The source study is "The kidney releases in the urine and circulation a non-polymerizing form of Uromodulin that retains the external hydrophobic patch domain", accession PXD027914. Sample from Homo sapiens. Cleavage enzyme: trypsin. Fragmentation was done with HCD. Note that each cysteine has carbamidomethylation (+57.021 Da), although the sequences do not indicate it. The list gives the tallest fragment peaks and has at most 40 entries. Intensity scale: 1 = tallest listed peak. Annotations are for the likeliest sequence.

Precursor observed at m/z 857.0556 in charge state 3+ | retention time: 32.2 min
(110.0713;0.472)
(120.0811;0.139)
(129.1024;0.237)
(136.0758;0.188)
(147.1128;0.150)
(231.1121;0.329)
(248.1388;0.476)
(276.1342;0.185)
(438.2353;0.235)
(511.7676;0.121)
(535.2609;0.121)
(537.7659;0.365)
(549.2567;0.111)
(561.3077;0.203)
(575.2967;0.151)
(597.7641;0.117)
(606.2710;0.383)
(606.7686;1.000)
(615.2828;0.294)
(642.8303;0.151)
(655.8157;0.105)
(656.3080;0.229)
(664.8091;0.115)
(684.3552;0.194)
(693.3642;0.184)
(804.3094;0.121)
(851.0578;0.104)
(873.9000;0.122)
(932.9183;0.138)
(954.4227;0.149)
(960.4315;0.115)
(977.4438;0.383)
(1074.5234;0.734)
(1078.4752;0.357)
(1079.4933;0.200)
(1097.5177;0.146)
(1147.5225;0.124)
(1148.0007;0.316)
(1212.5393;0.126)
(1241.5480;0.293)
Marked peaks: 147.1128 [y1+ +K], 438.2353 [y3+ +YQ], 575.2967 [y4+ +H], 977.4438 [y8+], 1078.4752 [y9+ +T], 1241.5480 [y10+ +Y], 1147.5225 [y19++], 276.1342 [b2+ +QF], 615.2828 [b10++], 664.8091 [b11++ +V], 1148.0007 [b19++], 129.1024 [y1-H2O+], 960.4315 [b8-NH3+], 1097.5177 [b9-NH3+], 549.2567 [b9-NH3++], 1212.5393 [b10-NH3+], 606.2710 [b10-H2O++], 606.7686 [b10-NH3++], 655.8157 [b11-H2O++], 656.3080 [b11-NH3++], 873.9000 [b15-NH3++], 248.1388 [a2+], 851.0578 [precursor-H2O+++], 110.0713 [immonium H], 120.0811 [immonium F], 136.0758 [immonium Y]
Shortlist:
1) QFTTLDRDHDVYTGNCAHYQK 0.90
Backbone bonds with an ion: 9 of 20; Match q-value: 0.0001; From protein: Angiopoietin-related protein 2 (ANGPTL2, Q9UKU9); Residues: 415-435; Order taken from the database: Q1-F2, T3-D10, G14-A17